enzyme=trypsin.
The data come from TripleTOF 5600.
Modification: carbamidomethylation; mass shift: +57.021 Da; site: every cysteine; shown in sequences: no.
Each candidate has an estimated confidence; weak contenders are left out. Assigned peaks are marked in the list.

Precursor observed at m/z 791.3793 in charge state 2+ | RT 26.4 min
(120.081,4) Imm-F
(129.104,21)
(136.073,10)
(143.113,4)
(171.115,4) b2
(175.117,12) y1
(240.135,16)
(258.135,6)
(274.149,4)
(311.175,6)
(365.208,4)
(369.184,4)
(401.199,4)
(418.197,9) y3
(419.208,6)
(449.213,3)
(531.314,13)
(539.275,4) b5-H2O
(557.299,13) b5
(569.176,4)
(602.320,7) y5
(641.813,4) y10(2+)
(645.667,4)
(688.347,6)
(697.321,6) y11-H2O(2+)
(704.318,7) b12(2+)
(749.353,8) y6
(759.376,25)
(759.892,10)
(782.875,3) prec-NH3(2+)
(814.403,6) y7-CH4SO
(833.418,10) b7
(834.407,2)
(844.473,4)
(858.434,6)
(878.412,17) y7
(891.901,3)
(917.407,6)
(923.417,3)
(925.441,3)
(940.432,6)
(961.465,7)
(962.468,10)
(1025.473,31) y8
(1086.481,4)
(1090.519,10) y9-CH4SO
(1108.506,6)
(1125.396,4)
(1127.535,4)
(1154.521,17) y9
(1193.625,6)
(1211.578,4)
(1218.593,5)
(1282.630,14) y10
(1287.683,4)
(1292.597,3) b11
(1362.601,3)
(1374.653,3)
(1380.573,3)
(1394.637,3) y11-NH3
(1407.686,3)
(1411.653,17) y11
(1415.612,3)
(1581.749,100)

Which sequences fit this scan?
{"AVEKEFEM[Oxidation]ALQDR": "99%"}

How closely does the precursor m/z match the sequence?
The calculated value is m/z 791.3825, and the resulting error is -4.1 ppm.

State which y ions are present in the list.
y1, y3, y5, y6, y7, y8, y9, y10 and y11.

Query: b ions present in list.
b2, b5, b7, b11 and b12.